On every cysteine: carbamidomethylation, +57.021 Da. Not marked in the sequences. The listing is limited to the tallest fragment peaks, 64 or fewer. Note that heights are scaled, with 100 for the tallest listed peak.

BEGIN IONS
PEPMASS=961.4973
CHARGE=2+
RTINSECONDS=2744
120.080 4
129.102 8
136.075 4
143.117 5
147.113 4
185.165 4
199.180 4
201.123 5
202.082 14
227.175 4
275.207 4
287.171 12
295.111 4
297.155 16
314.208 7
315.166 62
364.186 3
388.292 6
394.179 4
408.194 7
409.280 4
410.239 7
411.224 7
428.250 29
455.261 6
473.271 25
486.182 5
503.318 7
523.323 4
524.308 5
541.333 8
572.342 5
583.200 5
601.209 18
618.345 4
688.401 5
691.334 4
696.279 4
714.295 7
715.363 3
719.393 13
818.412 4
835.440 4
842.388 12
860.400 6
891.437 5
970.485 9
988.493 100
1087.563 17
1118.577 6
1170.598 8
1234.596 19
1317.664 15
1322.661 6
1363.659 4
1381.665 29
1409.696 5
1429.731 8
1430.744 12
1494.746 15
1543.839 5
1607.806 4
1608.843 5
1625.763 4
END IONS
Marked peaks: imm F (120.08); y1-H2O (129.10); y1 (147.11); int LL-CO (199.18); int SL (201.12); b2 (202.08); int LL (227.18); y2 (275.21); a3 (287.17); int FM[+15.9949] (295.11); b3-H2O (297.16); int SLL (314.21); b3 (315.17); y3 (388.29); int FM[+15.9949]V (394.18); int LFM[+15.9949] (408.19); b4-H2O (410.24); b4-NH3 (411.22); b4 (428.25); int PGDTD (486.18); y4 (503.32); b5-H2O (523.32); b5-NH3 (524.31); b5 (541.33); int PGDTDD (601.21); y5 (618.35); b6 (688.40); y12^2 (691.33); y6 (719.39); b7-NH3 (818.41); b7 (835.44); y8 (891.44); y9-H2O (970.49); y9 (988.49); y10 (1087.56); y11-CH4SO (1170.60); y11 (1234.60); y12-CH4SO (1317.66); y12-H2O (1363.66); y12 (1381.67); y13-CH4SO (1430.74); y13 (1494.75); y14-CH4SO (1543.84)
Best candidate: NSLLLFM[+15.9949]VPGDTDDIKK (confidence 99%)
PTMs: oxidation on M7; Mass error: -3.4 ppm; Share of listed intensity explained: 80%; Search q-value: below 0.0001; Observed mass: 1920.980 Da

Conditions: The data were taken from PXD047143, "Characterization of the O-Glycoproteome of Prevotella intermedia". The sample was obtained from Prevotella intermedia ATCC 25611 = DSM 20706. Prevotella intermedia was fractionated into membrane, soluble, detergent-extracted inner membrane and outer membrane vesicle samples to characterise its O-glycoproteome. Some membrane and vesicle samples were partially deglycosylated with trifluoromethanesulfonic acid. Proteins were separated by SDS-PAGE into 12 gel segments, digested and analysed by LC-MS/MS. The sample: strain: ATCC 25611. Cleaved with trypsin. For these measurements the instrument was Orbitrap Fusion Lumos.